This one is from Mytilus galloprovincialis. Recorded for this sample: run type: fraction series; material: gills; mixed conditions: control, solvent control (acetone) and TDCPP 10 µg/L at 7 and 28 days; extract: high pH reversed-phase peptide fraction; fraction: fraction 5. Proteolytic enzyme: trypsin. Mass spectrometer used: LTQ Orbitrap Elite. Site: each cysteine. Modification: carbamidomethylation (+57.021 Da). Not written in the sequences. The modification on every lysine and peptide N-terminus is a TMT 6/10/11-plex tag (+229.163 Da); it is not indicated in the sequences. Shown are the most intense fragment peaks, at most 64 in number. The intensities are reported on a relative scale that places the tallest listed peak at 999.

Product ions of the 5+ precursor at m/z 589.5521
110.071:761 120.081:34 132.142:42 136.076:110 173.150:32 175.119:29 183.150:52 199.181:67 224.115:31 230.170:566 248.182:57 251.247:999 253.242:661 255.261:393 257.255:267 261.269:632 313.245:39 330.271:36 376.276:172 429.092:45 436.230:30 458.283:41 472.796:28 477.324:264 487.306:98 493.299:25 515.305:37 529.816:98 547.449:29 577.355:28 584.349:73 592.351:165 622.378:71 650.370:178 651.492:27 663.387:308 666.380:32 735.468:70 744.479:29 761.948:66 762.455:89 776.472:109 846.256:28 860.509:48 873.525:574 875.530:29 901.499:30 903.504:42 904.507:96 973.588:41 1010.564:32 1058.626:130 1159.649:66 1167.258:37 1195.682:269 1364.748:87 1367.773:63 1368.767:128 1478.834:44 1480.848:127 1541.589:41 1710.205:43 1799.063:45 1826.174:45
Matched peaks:
- y1 +K, 376.276
- y2 +T, 477.324
- y3 +D, 592.351
- y4 +A, 663.387
- y5 +I, 776.472
- y6 +P, 873.525
- y9++ +YEK, 761.948
- b2 +ID, 458.283
- b4++ +KE, 472.796
- b5 +N, 1058.626
- b5++, 529.816
- b6 +H, 1195.682
- YEK internal, 650.370
- imm(H), 110.071
- imm(Y), 136.076
- intact tag, 230.170
- y9++ isotope, 762.455
Match: IDKENHLIYEKPIADTK
Posterior probability: 99%
Modifications: only the fixed ones
Elemental formula: C123[13C]16H227N27[15N]4O37
Share of listed intensity explained: 44%
Cleavages seen: 11 of 16
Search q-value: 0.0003
Protein: ATP synthase subunit b (MGAL_10B016461, A0A8B6GFA2)
Protein's organism: Mytilus galloprovincialis
Order not fixed by the main ion series: I1-D2, K3-E4, Y9-K11